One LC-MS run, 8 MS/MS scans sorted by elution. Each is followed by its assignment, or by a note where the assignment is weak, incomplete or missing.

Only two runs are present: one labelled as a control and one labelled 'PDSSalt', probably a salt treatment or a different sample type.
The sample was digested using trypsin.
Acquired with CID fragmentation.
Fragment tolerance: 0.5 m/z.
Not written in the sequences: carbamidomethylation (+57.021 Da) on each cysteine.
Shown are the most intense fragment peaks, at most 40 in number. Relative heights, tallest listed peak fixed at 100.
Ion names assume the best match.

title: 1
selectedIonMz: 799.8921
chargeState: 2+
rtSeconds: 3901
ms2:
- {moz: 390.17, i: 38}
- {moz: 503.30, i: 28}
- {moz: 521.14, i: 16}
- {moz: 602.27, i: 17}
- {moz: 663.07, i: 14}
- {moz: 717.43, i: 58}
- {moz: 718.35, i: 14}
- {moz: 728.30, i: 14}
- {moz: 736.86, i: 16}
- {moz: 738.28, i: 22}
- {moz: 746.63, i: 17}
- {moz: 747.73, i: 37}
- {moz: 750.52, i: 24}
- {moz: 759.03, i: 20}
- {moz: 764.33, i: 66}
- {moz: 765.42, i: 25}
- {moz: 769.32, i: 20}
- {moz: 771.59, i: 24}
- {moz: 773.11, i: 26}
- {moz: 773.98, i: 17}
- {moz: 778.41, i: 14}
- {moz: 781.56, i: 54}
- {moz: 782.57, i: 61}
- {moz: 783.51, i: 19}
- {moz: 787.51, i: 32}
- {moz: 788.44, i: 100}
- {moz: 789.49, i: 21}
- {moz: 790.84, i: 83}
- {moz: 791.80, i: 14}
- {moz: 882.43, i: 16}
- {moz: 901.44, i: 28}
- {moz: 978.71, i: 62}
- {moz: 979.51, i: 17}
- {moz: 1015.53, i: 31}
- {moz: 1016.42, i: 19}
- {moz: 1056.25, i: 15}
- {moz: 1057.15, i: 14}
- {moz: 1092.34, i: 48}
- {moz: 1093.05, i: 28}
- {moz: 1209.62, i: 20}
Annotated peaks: 390.17 is y(3); 503.30 is y(4); 602.27 is y(5); 717.43 is y(6); 718.35 is y(6) isotope; 788.44 is y(7); 789.49 is y(7) isotope; 790.84 is prec-H2O²⁺; 882.43 is b(8); 901.44 is y(8); 1015.53 is y(9); 1016.42 is y(9) isotope; 1209.62 is b(11)
Putative IDs:
* FTN[Deamidated]GYNLADVISQR: highly likely
* FTNGYN[Deamidated]LADVISQR: less likely
Localization is not certain.
Error: -2.5 ppm | Bond coverage: 7 of 13 | Measured neutral mass: 1597.770 Da

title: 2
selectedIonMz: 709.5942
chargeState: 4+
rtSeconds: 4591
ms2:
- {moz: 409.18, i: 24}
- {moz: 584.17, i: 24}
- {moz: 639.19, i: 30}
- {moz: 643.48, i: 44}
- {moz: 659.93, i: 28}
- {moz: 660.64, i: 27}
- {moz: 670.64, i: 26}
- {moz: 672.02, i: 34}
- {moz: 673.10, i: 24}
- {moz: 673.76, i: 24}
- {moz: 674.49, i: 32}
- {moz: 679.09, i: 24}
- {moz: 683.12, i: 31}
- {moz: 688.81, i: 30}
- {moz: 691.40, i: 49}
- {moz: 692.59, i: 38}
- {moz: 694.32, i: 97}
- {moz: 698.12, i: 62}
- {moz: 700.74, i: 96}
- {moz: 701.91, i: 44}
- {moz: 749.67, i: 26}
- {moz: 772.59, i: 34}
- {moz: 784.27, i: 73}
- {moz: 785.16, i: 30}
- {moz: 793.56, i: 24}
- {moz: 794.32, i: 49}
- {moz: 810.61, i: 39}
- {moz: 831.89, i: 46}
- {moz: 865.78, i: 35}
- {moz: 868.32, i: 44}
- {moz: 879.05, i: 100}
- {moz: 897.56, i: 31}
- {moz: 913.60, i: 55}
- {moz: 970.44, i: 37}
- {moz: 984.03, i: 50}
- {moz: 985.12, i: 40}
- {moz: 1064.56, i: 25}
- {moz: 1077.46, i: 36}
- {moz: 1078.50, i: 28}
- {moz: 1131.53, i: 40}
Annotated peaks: 409.18 is y(3); 865.78 is y(13)²⁺; 868.32 is y(6); 879.05 is b(15)²⁺; 984.03 is b(17)²⁺
Putative IDs:
* VGDALEFVHHEMEVYPLWLCPHR isolated at M+1: highly likely
Bond coverage: 4 of 22 | Measured neutral mass: 2834.348 Da (M+1 peak)

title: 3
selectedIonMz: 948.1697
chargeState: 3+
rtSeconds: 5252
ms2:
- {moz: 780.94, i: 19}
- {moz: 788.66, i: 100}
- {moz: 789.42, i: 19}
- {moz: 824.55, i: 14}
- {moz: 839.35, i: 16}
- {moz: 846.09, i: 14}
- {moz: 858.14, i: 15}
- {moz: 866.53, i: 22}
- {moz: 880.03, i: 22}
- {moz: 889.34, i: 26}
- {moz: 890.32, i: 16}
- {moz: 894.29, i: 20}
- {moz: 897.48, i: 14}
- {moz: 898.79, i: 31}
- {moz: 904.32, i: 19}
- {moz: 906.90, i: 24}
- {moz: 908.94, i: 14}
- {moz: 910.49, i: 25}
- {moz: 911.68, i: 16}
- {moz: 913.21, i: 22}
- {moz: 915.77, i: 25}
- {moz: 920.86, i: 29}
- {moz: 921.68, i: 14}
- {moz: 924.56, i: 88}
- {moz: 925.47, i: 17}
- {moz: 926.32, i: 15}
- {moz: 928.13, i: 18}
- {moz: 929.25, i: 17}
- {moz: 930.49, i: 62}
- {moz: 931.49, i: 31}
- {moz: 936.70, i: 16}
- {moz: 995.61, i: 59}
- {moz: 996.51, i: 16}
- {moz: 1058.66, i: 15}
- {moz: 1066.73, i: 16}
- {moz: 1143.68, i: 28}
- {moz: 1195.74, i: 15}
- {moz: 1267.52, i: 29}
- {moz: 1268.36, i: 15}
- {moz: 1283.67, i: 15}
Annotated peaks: 780.94 is b(15)²⁺; 788.66 is y(15)²⁺; 824.55 is b(16)²⁺; 889.34 is b(17)²⁺; 898.79 is y(8); 910.49 is y(17)²⁺ or y(26)³⁺; 924.56 is b(9) or b(18)²⁺; 995.61 is y(9); 996.51 is y(9) isotope; 1066.73 is y(10); 1143.68 is b(22)²⁺; 1195.74 is y(11); 1267.52 is b(12); 1268.36 is b(12) isotope
Putative IDs:
* ITGHN[Deamidated]GFPVVDEPPVSEAPELVGLVLR: about even
Measured neutral mass: 2841.487 Da

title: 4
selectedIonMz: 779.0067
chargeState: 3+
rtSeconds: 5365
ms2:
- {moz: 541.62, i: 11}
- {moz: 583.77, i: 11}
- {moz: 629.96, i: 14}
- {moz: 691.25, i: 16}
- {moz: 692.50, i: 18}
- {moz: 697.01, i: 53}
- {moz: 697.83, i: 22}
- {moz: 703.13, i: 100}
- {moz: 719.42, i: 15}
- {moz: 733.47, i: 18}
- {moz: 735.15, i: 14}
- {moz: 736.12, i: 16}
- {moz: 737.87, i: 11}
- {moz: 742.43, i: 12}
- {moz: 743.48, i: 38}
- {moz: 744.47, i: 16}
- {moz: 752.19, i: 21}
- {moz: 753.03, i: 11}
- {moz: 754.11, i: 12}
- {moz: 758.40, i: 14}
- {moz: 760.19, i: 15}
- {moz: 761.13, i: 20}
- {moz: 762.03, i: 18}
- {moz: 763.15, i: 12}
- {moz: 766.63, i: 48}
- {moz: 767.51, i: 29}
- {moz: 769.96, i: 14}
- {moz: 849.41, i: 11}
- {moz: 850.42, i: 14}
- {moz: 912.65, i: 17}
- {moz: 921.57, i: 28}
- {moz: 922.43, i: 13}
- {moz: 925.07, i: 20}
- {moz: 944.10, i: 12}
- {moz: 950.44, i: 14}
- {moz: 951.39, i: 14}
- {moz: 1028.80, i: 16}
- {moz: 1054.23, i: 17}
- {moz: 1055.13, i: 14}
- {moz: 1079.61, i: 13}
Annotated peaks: 583.77 is b(11)²⁺; 921.57 is y(7); 922.43 is y(7) isotope
Putative IDs:
* YSLGDDVDMAVSCFPEMLER isolated at M+1: about even
* AGDVGHLDQGEFLEDAFGGDGASA: less likely
Different peptides fit this precursor.
Measured neutral mass: 2333.998 Da (M+1 peak)

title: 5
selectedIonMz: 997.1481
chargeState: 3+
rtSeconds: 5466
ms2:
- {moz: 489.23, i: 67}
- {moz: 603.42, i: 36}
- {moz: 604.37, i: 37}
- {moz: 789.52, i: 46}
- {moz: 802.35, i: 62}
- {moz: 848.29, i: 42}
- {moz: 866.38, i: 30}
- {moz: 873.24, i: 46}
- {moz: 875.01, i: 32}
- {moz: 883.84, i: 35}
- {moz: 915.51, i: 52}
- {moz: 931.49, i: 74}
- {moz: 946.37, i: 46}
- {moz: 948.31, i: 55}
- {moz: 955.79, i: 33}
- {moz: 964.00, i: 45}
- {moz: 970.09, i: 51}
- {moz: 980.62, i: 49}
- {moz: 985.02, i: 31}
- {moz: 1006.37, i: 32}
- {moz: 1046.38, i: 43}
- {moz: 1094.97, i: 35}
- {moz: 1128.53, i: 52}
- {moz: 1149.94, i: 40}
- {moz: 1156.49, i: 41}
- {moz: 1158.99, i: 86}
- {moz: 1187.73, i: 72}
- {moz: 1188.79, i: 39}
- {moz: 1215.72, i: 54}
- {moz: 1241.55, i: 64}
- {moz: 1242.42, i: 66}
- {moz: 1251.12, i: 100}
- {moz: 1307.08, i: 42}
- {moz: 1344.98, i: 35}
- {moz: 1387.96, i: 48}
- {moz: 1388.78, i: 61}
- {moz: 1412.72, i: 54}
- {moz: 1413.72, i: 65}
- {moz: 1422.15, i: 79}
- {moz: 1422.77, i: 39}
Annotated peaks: 489.23 is y(4); 789.52 is y(14)²⁺; 802.35 is y(7); 848.29 is b(17)²⁺; 875.01 is y(16)²⁺; 915.51 is y(8); 931.49 is y(17)²⁺; 1046.38 is y(9); 1094.97 is b(21)²⁺; 1128.53 is b(11); 1158.99 is b(22)²⁺; 1215.72 is b(23)²⁺; 1241.55 is b(12); 1251.12 is b(24)²⁺; 1412.72 is b(14); 1422.15 is b(27)²⁺
Putative IDs:
* LMN[Deamidated]GDNTGPINIGNPGEFTMLELAENVK: about even
* LMNGDNTGPIN[Deamidated]IGNPGEFTMLELAENVK: less likely
* LMNGDN[Deamidated]TGPINIGNPGEFTMLELAENVK: less likely
Localization is not certain.
Measured neutral mass: 2988.422 Da

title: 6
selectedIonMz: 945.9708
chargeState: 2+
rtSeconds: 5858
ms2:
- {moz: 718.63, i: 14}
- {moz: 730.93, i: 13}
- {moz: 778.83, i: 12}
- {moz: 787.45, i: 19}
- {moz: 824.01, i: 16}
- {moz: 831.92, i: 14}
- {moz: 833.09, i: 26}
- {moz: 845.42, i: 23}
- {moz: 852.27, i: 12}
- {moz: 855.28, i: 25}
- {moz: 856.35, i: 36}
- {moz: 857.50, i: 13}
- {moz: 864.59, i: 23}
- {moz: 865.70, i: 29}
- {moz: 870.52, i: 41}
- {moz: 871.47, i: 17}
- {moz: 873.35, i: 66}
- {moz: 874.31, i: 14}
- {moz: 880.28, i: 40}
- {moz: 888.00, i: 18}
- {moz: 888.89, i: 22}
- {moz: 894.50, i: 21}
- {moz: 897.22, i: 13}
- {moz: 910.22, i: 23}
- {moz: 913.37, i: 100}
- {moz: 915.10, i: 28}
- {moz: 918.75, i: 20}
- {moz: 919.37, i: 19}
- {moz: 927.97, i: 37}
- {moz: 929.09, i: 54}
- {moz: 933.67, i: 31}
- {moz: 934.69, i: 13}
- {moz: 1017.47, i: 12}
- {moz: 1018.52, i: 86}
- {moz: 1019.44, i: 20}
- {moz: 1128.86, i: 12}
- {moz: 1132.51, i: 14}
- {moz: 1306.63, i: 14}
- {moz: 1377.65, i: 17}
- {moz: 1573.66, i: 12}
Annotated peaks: 855.28 is b(9)-H2O; 856.35 is b(9)-NH3; 857.50 is b(9)-NH3 isotope; 873.35 is b(9); 874.31 is b(9) isotope; 1018.52 is y(9); 1019.44 is y(9) isotope; 1132.51 is y(10); 1306.63 is y(12); 1377.65 is y(13); 1573.66 is b(15)
Putative IDs:
* AELAEASSNPETFLLDAL: highly likely
Error: +0.6 ppm | Bond coverage: 5 of 17 | Measured neutral mass: 1889.927 Da

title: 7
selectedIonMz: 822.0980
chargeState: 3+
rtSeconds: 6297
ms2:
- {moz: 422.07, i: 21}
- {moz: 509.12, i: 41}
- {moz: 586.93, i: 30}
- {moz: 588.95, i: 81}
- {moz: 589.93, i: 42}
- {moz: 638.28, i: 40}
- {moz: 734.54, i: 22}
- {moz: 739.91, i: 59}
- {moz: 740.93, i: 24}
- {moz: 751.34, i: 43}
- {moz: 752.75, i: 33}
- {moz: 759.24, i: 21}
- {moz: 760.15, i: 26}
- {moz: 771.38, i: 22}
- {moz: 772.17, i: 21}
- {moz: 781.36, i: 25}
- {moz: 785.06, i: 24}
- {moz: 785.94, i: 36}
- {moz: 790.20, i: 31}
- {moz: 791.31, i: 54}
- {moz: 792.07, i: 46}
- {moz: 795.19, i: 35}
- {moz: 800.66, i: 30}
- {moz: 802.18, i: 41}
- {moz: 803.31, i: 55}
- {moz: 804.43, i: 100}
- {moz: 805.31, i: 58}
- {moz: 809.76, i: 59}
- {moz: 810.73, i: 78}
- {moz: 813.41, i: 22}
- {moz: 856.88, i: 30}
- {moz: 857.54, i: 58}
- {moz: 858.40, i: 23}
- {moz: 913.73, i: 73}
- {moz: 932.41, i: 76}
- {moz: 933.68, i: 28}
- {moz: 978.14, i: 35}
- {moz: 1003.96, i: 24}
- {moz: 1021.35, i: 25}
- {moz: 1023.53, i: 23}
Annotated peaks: 422.07 is y(3); 509.12 is y(4); 638.28 is y(5); 751.34 is y(6); 800.66 is b(16)²⁺; 856.88 is b(17)²⁺; 913.73 is b(18)²⁺; 932.41 is b(9); 978.14 is b(19)²⁺; 1021.35 is b(20)²⁺; 1023.53 is y(19)-H2O²⁺
Putative IDs:
* IGNDASQFVGPTVLSLLLESM[Oxidation]QK isolated at M+1: highly likely
Bond coverage: 6 of 22 | Measured neutral mass: 2463.272 Da (M+1 peak)

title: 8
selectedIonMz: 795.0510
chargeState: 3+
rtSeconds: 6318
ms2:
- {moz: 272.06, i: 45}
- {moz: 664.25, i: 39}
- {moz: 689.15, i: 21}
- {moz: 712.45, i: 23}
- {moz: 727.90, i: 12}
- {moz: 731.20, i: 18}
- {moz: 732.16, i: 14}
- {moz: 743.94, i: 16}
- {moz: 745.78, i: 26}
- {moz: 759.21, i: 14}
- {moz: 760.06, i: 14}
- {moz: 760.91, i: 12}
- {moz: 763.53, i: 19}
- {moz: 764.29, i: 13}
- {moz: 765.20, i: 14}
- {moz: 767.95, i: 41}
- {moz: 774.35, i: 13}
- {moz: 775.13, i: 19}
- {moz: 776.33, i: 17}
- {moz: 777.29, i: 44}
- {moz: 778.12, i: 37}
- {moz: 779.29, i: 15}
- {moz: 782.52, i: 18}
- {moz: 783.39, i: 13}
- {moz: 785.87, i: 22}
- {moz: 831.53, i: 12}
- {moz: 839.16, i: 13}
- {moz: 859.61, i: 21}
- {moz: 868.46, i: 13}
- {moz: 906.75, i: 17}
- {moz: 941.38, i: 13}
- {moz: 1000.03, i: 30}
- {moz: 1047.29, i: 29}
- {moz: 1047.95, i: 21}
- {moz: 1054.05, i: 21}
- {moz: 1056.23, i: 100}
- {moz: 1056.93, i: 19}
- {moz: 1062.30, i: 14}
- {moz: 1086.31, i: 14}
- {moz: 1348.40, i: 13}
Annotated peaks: 272.06 is y(2); 664.25 is b(5); 743.94 is y(15)-H2O²⁺; 763.53 is b(6); 767.95 is b(14)²⁺; 774.35 is y(7)-NH3; 1056.23 is b(20)²⁺; 1062.30 is b(9)
Putative IDs:
* SENWFVDALNSAISGSFDGIPR isolated at M+1: about even
Measured neutral mass: 2382.131 Da (M+1 peak)